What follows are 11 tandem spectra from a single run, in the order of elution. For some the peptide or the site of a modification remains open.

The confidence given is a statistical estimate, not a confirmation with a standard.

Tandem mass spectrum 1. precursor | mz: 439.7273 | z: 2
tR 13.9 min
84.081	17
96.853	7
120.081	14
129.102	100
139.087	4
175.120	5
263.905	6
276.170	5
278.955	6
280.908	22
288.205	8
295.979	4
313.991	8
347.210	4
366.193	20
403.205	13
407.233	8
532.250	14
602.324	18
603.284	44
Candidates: {"FKAEGNGR": "probable"}
Backbone bonds with an ion: 5 of 7; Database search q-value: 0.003; From protein: Glyceraldehyde-3-phosphate dehydrogenase-like protein (gap2, Q02PG5)
Peaks accounted for:
84.081	17 <K-NH3 immonium>
96.853	7 <?>
120.081	14 <F immonium>
129.102	100 <?>
139.087	4 <?>
175.120	5 <y1+>
263.905	6 <?>
276.170	5 <b2+>
278.955	6 <?>
280.908	22 <?>
288.205	8 <?>
295.979	4 <?>
313.991	8 <?>
347.210	4 <b3+>
366.193	20 <y7++>
403.205	13 <y4+>
407.233	8 <?>
532.250	14 <y5+>
602.324	18 <?>
603.284	44 <y6+>

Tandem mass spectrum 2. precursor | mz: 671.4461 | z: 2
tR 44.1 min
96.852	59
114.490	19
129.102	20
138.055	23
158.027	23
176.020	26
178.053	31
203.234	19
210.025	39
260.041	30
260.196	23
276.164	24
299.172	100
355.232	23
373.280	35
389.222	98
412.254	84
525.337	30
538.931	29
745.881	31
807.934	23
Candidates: no reliable match

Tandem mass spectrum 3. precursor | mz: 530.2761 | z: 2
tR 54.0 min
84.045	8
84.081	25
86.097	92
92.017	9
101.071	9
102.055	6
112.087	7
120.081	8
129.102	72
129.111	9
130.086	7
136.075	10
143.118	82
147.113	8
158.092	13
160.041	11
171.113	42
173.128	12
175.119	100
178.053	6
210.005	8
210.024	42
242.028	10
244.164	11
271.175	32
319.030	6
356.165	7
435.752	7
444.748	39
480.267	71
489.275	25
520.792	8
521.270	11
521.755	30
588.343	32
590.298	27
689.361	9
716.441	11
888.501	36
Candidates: no confident match

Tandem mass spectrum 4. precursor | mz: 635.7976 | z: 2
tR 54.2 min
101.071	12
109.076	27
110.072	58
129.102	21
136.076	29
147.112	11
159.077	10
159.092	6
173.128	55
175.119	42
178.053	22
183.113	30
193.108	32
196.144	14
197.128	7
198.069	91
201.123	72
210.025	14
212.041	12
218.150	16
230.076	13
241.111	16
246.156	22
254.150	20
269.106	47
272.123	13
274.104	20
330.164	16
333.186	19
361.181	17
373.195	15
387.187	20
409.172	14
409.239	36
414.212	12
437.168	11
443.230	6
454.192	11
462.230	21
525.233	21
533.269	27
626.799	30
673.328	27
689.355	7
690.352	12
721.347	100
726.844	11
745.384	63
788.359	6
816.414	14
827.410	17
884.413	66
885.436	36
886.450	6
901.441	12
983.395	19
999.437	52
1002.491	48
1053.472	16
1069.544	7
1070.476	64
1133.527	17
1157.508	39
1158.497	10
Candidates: {"LSADYSTATGER": "secure"}
Backbone bonds with an ion: 9 of 11; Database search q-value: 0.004; From protein: Anti-sigma factor FoxR (foxR, Q9I115)
Peaks accounted for:
101.071	12 <?>
109.076	27 <?>
110.072	58 <?>
129.102	21 <?>
136.076	29 <Y immonium>
147.112	11 <?>
159.077	10 <int. SA>
159.092	6 <?>
173.128	55 <a2+>
175.119	42 <y1+>
178.053	22 <?>
183.113	30 <b2-H2O+>
193.108	32 <?>
196.144	14 <?>
197.128	7 <?>
198.069	91 <?>
201.123	72 <b2+>
210.025	14 <?>
212.041	12 <?>
218.150	16 <?>
230.076	13 <?>
241.111	16 <?>
246.156	22 <?>
254.150	20 <b3-H2O+>
269.106	47 <?>
272.123	13 <?>
274.104	20 <int. SAD>
330.164	16 <?>
333.186	19 <?>
361.181	17 <y3+>
373.195	15 <?>
387.187	20 <b4+>
409.172	14 <?>
409.239	36 <?>
414.212	12 <?>
437.168	11 <int. SADY>
443.230	6 <?>
454.192	11 <?>
462.230	21 <y4+>
525.233	21 <?>
533.269	27 <y5+>
626.799	30 <precursor-H2O++>
673.328	27 <?>
689.355	7 <?>
690.352	12 <?>
721.347	100 <y7+>
726.844	11 <?>
745.384	63 <?>
788.359	6 <?>
816.414	14 <?>
827.410	17 <?>
884.413	66 <y8+>
885.436	36 <?>
886.450	6 <?>
901.441	12 <?>
983.395	19 <?>
999.437	52 <y9+>
1002.491	48 <?>
1053.472	16 <?>
1069.544	7 <?>
1070.476	64 <y10+>
1133.527	17 <?>
1157.508	39 <y11+>
1158.497	10 <?>

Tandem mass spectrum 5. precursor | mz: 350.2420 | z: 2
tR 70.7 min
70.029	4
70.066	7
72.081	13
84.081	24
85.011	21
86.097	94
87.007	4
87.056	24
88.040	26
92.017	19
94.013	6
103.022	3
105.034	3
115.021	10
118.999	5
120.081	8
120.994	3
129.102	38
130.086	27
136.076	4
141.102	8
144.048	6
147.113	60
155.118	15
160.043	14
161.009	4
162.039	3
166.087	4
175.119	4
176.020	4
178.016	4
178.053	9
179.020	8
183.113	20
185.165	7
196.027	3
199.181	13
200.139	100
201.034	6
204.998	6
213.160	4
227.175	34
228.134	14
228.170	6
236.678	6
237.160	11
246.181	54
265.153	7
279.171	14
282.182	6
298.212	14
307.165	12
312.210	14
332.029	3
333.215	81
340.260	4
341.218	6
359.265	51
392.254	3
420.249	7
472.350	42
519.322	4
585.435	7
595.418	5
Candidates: no confident match

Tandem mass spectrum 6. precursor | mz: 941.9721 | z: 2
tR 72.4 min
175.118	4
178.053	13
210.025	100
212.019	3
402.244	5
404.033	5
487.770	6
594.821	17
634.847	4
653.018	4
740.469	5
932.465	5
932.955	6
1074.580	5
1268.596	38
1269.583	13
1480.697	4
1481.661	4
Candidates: none found

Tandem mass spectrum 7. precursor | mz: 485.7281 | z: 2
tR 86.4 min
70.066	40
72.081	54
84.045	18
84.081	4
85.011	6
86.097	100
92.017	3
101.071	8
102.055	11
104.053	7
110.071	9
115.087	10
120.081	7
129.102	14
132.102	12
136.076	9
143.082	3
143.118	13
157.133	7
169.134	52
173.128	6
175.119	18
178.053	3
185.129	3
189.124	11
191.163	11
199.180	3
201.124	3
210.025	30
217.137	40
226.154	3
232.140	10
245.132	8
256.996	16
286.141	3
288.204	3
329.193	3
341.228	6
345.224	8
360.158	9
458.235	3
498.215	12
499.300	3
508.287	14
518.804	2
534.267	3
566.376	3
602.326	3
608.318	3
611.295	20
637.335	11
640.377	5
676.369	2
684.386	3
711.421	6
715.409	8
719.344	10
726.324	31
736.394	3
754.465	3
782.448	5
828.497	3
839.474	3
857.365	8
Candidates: unassigned
Seems to contain ions of: AALLRDAAGL, charge 2, m/z 485.79; its peaks: 132.10 (y1+), 143.08 (b2+), 189.12 (y2+), 602.33 (y6+), 640.38 (b6+), 715.41 (y7+), 782.45 (b8+), 828.50 (y8+), 839.47 (b9+)

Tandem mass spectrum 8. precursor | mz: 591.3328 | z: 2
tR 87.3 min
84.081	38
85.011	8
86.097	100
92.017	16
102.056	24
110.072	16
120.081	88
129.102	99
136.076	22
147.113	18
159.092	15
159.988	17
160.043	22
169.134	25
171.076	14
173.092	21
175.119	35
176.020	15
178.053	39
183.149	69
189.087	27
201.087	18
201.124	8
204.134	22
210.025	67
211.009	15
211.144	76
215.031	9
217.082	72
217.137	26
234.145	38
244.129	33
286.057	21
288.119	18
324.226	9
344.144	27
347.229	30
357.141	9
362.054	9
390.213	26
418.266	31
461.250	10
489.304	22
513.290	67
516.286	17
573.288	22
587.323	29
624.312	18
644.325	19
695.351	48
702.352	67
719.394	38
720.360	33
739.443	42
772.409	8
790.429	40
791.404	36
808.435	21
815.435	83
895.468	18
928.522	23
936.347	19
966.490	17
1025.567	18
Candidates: {"GVPLIDAVNQR": "probable"}
Backbone bonds with an ion: 7 of 10; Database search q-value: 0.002; From protein: Multifunctional CCA protein (cca, Q9I5V3)
Peaks accounted for:
84.081	38 <?>
85.011	8 <?>
86.097	100 <L/I immonium>
92.017	16 <?>
102.056	24 <?>
110.072	16 <?>
120.081	88 <?>
129.102	99 <a2+>
136.076	22 <?>
147.113	18 <?>
159.092	15 <?>
159.988	17 <?>
160.043	22 <?>
169.134	25 <?>
171.076	14 <?>
173.092	21 <?>
175.119	35 <y1+>
176.020	15 <?>
178.053	39 <?>
183.149	69 <?>
189.087	27 <?>
201.087	18 <?>
201.124	8 <?>
204.134	22 <?>
210.025	67 <?>
211.009	15 <?>
211.144	76 <?>
215.031	9 <?>
217.082	72 <?>
217.137	26 <?>
234.145	38 <?>
244.129	33 <?>
286.057	21 <?>
288.119	18 <?>
324.226	9 <int. PLI>
344.144	27 <?>
347.229	30 <?>
357.141	9 <?>
362.054	9 <?>
390.213	26 <?>
418.266	31 <?>
461.250	10 <?>
489.304	22 <?>
513.290	67 <y9++>
516.286	17 <y4+>
573.288	22 <?>
587.323	29 <y5+>
624.312	18 <?>
644.325	19 <?>
695.351	48 <?>
702.352	67 <y6+>
719.394	38 <?>
720.360	33 <?>
739.443	42 <?>
772.409	8 <?>
790.429	40 <?>
791.404	36 <?>
808.435	21 <?>
815.435	83 <y7+>
895.468	18 <?>
928.522	23 <y8+>
936.347	19 <?>
966.490	17 <?>
1025.567	18 <y9+>

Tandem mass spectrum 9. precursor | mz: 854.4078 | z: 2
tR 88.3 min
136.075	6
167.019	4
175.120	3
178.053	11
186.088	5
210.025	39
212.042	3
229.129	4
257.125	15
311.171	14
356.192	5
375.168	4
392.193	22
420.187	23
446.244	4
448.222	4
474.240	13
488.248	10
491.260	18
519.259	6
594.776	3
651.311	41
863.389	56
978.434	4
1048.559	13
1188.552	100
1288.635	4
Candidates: no reliable match
Seems to contain ions of: AGGAYVPLDPDYPSER, charge 2, m/z 853.91; its peaks: 175.12 (y1+), 186.09 (b3+), 257.13 (b4+), 420.19 (b5+), 488.25 (y4+), 519.26 (b6+), 651.31 (y5+), 863.39 (y7+), 1188.55 (y10+)

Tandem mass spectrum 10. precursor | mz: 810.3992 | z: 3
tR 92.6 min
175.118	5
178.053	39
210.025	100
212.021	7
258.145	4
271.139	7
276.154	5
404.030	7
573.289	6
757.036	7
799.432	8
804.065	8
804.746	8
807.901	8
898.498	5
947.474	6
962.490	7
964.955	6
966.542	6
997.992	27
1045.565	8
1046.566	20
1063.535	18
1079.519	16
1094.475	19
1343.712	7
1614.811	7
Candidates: unassigned

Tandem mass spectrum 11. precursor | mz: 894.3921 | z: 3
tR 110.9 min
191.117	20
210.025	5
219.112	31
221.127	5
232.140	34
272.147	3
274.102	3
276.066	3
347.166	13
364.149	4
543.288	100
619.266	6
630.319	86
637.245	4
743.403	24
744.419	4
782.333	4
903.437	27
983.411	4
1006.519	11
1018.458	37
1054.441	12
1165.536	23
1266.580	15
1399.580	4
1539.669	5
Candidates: unknown

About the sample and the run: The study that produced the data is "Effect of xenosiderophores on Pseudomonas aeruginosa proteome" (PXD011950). Source organism: Pseudomonas aeruginosa PAO1. Conditions of this sample: strain: PAO1; material: cell lysate; medium: iron-starvation medium. Digestion of the proteins employed trypsin. Spectra were acquired on Q Exactive.